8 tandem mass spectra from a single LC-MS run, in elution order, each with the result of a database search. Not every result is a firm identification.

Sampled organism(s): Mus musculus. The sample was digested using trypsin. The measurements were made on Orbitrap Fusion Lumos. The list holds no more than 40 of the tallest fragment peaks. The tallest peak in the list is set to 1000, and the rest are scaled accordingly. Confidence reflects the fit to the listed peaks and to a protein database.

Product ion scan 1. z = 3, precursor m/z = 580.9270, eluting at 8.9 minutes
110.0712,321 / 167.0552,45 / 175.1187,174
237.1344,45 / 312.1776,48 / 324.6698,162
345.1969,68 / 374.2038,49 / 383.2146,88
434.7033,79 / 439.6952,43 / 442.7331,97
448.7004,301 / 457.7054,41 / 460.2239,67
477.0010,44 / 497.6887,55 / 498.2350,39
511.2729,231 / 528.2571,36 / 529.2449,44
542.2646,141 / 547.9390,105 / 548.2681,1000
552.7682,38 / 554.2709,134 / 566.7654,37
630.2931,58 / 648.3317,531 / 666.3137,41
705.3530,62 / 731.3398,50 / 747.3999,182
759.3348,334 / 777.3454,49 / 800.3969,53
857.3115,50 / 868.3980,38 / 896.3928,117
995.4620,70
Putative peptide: [TMT6plex]-DDS[Phospho]TEHVHQAHR
Match confidence: highly likely, 90%
Close rivals: [TMT6plex]-DDST[Phospho]EHVHQAHR [less likely, 10%]
What each peak is for the first candidate:
110.0712,321 "Imm-H" / 167.0552,45 "unknown" / 175.1187,174 "y1"
237.1344,45 "int. HV" / 312.1776,48 "y2" / 324.6698,162 "y5^2+"
345.1969,68 "b1" / 374.2038,49 "y6^2+" / 383.2146,88 "y3"
434.7033,79 "unknown" / 439.6952,43 "unknown" / 442.7331,97 "y7^2+"
448.7004,301 "b6-H3PO4^2+" / 457.7054,41 "unknown" / 460.2239,67 "b2"
477.0010,44 "unknown" / 497.6887,55 "b6^2+" / 498.2350,39 "b7-H3PO4^2+"
511.2729,231 "y4" / 528.2571,36 "unknown" / 529.2449,44 "b3-H3PO4"
542.2646,141 "unknown" / 547.9390,105 "unknown" / 548.2681,1000 "parent-H3PO4^3+"
552.7682,38 "unknown" / 554.2709,134 "unknown" / 566.7654,37 "b8-H3PO4^2+"
630.2931,58 "b4-H3PO4" / 648.3317,531 "y5" / 666.3137,41 "b10-H3PO4^2+"
705.3530,62 "unknown" / 731.3398,50 "unknown" / 747.3999,182 "y6"
759.3348,334 "b5-H3PO4" / 777.3454,49 "unknown" / 800.3969,53 "unknown"
857.3115,50 "b5" / 868.3980,38 "unknown" / 896.3928,117 "b6-H3PO4"
995.4620,70 "b7-H3PO4"

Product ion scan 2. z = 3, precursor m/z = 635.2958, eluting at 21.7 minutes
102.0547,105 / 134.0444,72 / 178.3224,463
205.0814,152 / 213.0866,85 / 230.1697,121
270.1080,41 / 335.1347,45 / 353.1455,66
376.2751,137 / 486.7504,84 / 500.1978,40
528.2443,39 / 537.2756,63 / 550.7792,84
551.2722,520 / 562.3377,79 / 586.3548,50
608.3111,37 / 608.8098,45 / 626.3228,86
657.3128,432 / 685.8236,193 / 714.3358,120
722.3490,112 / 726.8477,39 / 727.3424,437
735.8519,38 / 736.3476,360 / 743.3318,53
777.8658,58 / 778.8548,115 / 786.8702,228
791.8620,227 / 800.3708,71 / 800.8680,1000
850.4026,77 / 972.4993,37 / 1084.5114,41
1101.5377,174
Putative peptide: unassigned

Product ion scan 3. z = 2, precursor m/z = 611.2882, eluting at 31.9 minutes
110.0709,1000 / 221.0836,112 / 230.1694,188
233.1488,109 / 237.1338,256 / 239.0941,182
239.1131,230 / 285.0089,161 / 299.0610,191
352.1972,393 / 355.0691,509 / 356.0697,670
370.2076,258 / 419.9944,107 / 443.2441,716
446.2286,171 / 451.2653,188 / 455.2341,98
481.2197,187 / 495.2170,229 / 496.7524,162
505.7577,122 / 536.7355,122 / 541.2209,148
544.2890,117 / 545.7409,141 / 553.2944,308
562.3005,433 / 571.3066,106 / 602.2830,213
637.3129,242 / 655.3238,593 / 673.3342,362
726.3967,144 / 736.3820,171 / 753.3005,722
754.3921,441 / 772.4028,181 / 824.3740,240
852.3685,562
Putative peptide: [TMT6plex]-GSS[Phospho]PDVHTL
Match confidence: more likely than not, 70%
Close rivals: [TMT6plex]-GS[Phospho]SPDVHTL [less likely, 30%]
What each peak is for the first candidate:
110.0709,1000 "Imm-H" / 221.0836,112 "unknown" / 230.1694,188 "cleaved tag"
233.1488,109 "y2" / 237.1338,256 "int. VH" / 239.0941,182 "unknown"
239.1131,230 "int. HT" / 285.0089,161 "unknown" / 299.0610,191 "unknown"
352.1972,393 "y3-H2O" / 355.0691,509 "unknown" / 356.0697,670 "unknown"
370.2076,258 "y3" / 419.9944,107 "unknown" / 443.2441,716 "b3-H3PO4"
446.2286,171 "b7-H3PO4^2+" / 451.2653,188 "y4-H2O" / 455.2341,98 "unknown"
481.2197,187 "unknown" / 495.2170,229 "b7^2+" / 496.7524,162 "b8-H3PO4^2+"
505.7577,122 "unknown" / 536.7355,122 "b8-H2O^2+" / 541.2209,148 "b3"
544.2890,117 "unknown" / 545.7409,141 "b8^2+" / 553.2944,308 "unknown"
562.3005,433 "parent-H3PO4^2+" / 571.3066,106 "unknown" / 602.2830,213 "parent-H2O^2+"
637.3129,242 "unknown" / 655.3238,593 "b5-H3PO4" / 673.3342,362 "unknown"
726.3967,144 "unknown" / 736.3820,171 "unknown" / 753.3005,722 "b5"
754.3921,441 "b6-H3PO4" / 772.4028,181 "unknown" / 824.3740,240 "a6"
852.3685,562 "b6"

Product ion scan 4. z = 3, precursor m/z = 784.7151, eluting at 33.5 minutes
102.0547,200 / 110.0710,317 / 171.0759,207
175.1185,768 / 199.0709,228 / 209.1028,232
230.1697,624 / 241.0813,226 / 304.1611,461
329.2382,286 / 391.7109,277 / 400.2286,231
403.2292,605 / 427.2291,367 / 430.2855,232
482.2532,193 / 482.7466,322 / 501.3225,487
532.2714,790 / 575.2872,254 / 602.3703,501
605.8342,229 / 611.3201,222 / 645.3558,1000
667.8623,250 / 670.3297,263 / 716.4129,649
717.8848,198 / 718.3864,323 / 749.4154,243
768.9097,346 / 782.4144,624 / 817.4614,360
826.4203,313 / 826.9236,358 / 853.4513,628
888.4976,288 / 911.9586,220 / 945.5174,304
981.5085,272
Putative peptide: [TMT6plex]-VTATNTAGSTSC[Methylthio]QAHLQ[Deamidated]VER at M+2
Match confidence: highly likely, 90%
Close rivals: none found
What each peak is:
102.0547,200 "Imm-E" / 110.0710,317 "Imm-H" / 171.0759,207 "unknown"
175.1185,768 "y1" / 199.0709,228 "unknown" / 209.1028,232 "int. AH"
230.1697,624 "cleaved tag" / 241.0813,226 "unknown" / 304.1611,461 "y2"
329.2382,286 "b1" / 391.7109,277 "y6^2+" / 400.2286,231 "unknown"
403.2292,605 "y3" / 427.2291,367 "y7^2+" / 430.2855,232 "b2"
482.2532,193 "y8-H2O^2+" / 482.7466,322 "y8-NH3^2+" / 501.3225,487 "b3"
532.2714,790 "y4" / 575.2872,254 "unknown" / 602.3703,501 "b4"
605.8342,229 "unknown" / 611.3201,222 "unknown" / 645.3558,1000 "y5"
667.8623,250 "unknown" / 670.3297,263 "unknown" / 716.4129,649 "b5"
717.8848,198 "unknown" / 718.3864,323 "unknown" / 749.4154,243 "unknown"
768.9097,346 "unknown" / 782.4144,624 "y6" / 817.4614,360 "b6"
826.4203,313 "unknown" / 826.9236,358 "unknown" / 853.4513,628 "y7"
888.4976,288 "b7" / 911.9586,220 "unknown" / 945.5174,304 "b8"
981.5085,272 "y8"

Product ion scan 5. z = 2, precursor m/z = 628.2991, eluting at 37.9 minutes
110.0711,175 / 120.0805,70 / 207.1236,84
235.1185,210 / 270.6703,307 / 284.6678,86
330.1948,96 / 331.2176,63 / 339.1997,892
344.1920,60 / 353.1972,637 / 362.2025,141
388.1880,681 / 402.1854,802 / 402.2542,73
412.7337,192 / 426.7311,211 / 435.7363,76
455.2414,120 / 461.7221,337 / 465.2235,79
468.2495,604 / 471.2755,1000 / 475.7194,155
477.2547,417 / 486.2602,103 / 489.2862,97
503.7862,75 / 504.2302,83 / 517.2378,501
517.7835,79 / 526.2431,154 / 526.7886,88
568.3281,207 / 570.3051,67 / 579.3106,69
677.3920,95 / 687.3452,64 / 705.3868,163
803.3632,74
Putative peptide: [TMT6plex]-TAS[Phospho]PHFTVS
Match confidence: almost certain, 99%
Close rivals: none found
What each peak is:
110.0711,175 "Imm-H" / 120.0805,70 "Imm-F" / 207.1236,84 "int. PH-CO"
235.1185,210 "int. PH" / 270.6703,307 "unknown" / 284.6678,86 "unknown"
330.1948,96 "unknown" / 331.2176,63 "b1" / 339.1997,892 "unknown"
344.1920,60 "unknown" / 353.1972,637 "b5-H3PO4^2+" / 362.2025,141 "unknown"
388.1880,681 "unknown" / 402.1854,802 "b5^2+" / 402.2542,73 "b2"
412.7337,192 "unknown" / 426.7311,211 "b6-H3PO4^2+" / 435.7363,76 "unknown"
455.2414,120 "unknown" / 461.7221,337 "unknown" / 465.2235,79 "unknown"
468.2495,604 "unknown" / 471.2755,1000 "b3-H3PO4" / 475.7194,155 "b6^2+"
477.2547,417 "b7-H3PO4^2+" / 486.2602,103 "unknown" / 489.2862,97 "unknown"
503.7862,75 "unknown" / 504.2302,83 "unknown" / 517.2378,501 "b7-H2O^2+"
517.7835,79 "unknown" / 526.2431,154 "b7^2+" / 526.7886,88 "b8-H3PO4^2+"
568.3281,207 "b4-H3PO4" / 570.3051,67 "unknown" / 579.3106,69 "parent-H3PO4^2+"
677.3920,95 "unknown" / 687.3452,64 "y6" / 705.3868,163 "b5-H3PO4"
803.3632,74 "b5"

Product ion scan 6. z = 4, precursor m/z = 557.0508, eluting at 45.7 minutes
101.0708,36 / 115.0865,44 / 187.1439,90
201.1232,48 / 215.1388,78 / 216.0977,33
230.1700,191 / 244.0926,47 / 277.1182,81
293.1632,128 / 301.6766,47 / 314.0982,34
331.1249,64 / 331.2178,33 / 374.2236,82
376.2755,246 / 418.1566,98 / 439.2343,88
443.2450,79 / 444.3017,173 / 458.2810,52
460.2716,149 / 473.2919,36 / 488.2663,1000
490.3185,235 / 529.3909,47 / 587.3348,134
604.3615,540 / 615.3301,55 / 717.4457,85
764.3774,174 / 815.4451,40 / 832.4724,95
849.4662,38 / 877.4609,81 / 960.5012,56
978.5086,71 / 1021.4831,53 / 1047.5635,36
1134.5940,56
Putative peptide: [TMT6plex]-SGNP[Oxidation]YITLSSQDINNK[TMT6plex]
Match confidence: more likely than not, 65%
Close rivals: another sequence or form [less likely, 35%]
What each peak is:
101.0708,36 "Imm-Q" / 115.0865,44 "unknown" / 187.1439,90 "int. IT-CO"
201.1232,48 "int. LS" / 215.1388,78 "int. IT" / 216.0977,33 "int. SQ"
230.1700,191 "cleaved tag" / 244.0926,47 "int. QD" / 277.1182,81 "int. P[Oxidation]Y"
293.1632,128 "unknown" / 301.6766,47 "unknown" / 314.0982,34 "unknown"
331.1249,64 "int. SQD" / 331.2178,33 "unknown" / 374.2236,82 "b2"
376.2755,246 "y1" / 418.1566,98 "int. SSQD" / 439.2343,88 "unknown"
443.2450,79 "unknown" / 444.3017,173 "unknown" / 458.2810,52 "unknown"
460.2716,149 "a3" / 473.2919,36 "y2-NH3" / 488.2663,1000 "b3"
490.3185,235 "y2" / 529.3909,47 "unknown" / 587.3348,134 "y3-NH3"
604.3615,540 "y3" / 615.3301,55 "unknown" / 717.4457,85 "y4"
764.3774,174 "b5" / 815.4451,40 "y5-NH3" / 832.4724,95 "y5"
849.4662,38 "a6" / 877.4609,81 "b6" / 960.5012,56 "b7-H2O"
978.5086,71 "b7" / 1021.4831,53 "unknown" / 1047.5635,36 "y7"
1134.5940,56 "y8"

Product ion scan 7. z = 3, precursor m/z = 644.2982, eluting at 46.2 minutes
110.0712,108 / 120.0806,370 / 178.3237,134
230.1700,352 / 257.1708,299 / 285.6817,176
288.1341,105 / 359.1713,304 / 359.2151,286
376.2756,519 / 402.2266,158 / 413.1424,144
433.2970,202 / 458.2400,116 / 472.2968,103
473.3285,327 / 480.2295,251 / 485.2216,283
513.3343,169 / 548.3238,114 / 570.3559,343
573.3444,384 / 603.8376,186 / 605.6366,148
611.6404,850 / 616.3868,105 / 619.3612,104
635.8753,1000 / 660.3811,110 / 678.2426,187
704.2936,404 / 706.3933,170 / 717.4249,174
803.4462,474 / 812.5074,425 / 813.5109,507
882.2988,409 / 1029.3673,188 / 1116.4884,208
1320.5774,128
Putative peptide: [TMT6plex]-DDEDIS[Phospho]TEFGHK[TMT6plex]
Match confidence: about even, 55%
Close rivals: [TMT6plex]-DDEDIST[Phospho]EFGHK[TMT6plex] [less likely, 25%]; another sequence or form [less likely, 20%]
What each peak is for the first candidate:
110.0712,108 "Imm-H" / 120.0806,370 "Imm-F" / 178.3237,134 "unknown"
230.1700,352 "cleaved tag" / 257.1708,299 "y2^2+" / 285.6817,176 "y3^2+"
288.1341,105 "unknown" / 359.1713,304 "unknown" / 359.2151,286 "y4^2+"
376.2756,519 "y1" / 402.2266,158 "unknown" / 413.1424,144 "unknown"
433.2970,202 "unknown" / 458.2400,116 "unknown" / 472.2968,103 "unknown"
473.3285,327 "unknown" / 480.2295,251 "unknown" / 485.2216,283 "unknown"
513.3343,169 "y2" / 548.3238,114 "unknown" / 570.3559,343 "y3"
573.3444,384 "unknown" / 603.8376,186 "unknown" / 605.6366,148 "unknown"
611.6404,850 "parent-H3PO4^3+" / 616.3868,105 "unknown" / 619.3612,104 "unknown"
635.8753,1000 "unknown" / 660.3811,110 "unknown" / 678.2426,187 "unknown"
704.2936,404 "b4" / 706.3933,170 "unknown" / 717.4249,174 "y4"
803.4462,474 "unknown" / 812.5074,425 "unknown" / 813.5109,507 "unknown"
882.2988,409 "unknown" / 1029.3673,188 "unknown" / 1116.4884,208 "b8-H3PO4"
1320.5774,128 "b10-H3PO4"

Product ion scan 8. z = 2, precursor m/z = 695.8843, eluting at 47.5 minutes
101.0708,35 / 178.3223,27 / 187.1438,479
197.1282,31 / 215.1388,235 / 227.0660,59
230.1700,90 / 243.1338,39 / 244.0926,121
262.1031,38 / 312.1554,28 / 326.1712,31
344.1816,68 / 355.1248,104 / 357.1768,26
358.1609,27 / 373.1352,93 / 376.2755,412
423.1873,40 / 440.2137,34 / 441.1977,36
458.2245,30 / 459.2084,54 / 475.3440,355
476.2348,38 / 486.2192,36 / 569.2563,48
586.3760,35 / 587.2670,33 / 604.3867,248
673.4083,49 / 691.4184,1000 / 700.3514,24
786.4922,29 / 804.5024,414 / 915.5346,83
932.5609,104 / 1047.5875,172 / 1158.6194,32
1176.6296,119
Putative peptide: TLEDQLSEVK[TMT6plex]
Match confidence: almost certain, 99%
Close rivals: none found
What each peak is:
101.0708,35 "Imm-Q" / 178.3223,27 "unknown" / 187.1438,479 "a2"
197.1282,31 "b2-H2O" / 215.1388,235 "b2" / 227.0660,59 "unknown"
230.1700,90 "cleaved tag" / 243.1338,39 "int. LE" / 244.0926,121 "int. DQ"
262.1031,38 "unknown" / 312.1554,28 "unknown" / 326.1712,31 "b3-H2O"
344.1816,68 "b3" / 355.1248,104 "int. EDQ-H2O" / 357.1768,26 "int. DQL"
358.1609,27 "int. LED" / 373.1352,93 "int. EDQ" / 376.2755,412 "y1"
423.1873,40 "unknown" / 440.2137,34 "unknown" / 441.1977,36 "b4-H2O"
458.2245,30 "int. QLSE" / 459.2084,54 "b4" / 475.3440,355 "y2"
476.2348,38 "unknown" / 486.2192,36 "int. LEDQ" / 569.2563,48 "b5-H2O"
586.3760,35 "y3-H2O" / 587.2670,33 "b5" / 604.3867,248 "y3"
673.4083,49 "y4-H2O" / 691.4184,1000 "y4" / 700.3514,24 "b6"
786.4922,29 "y5-H2O" / 804.5024,414 "y5" / 915.5346,83 "y6-NH3"
932.5609,104 "y6" / 1047.5875,172 "y7" / 1158.6194,32 "y8-H2O"
1176.6296,119 "y8"